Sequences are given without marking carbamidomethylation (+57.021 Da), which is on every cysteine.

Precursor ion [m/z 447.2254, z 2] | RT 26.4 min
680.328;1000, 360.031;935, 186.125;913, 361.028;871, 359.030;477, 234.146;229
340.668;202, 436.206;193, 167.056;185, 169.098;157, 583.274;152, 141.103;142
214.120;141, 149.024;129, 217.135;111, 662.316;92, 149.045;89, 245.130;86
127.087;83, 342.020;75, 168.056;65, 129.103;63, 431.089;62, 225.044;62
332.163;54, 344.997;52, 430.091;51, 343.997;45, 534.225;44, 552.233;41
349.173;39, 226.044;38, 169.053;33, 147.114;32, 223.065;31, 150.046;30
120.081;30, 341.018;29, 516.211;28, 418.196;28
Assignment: NVPFSDSK
Confidence: 0.99
Other possibilities: -
Modified residues: none
Elemental formula: C39H60N10O14
Error: +8.1 ppm
Share of listed intensity explained: 48%
Bond coverage: 6 of 7
Protein match: Protein-arginine deiminase type-1 (PADI1, Q9ULC6)
Location: 202-209
Neutral mass: 892.436 Da
Ions assigned:
120.081	imm(F)
129.103	y1-H2O
147.114	y1
186.125	a2
214.120	b2
217.135	internal PF-CO
234.146	y2
245.130	internal PF
332.163	internal PFS
340.668	y6^2
349.173	y3
418.196	y4-H2O
436.206	y4
534.225	internal PFSDS
583.274	y5
662.316	y6-H2O
680.328	y6

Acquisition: Sample from Homo sapiens. The fragmentation method was HCD.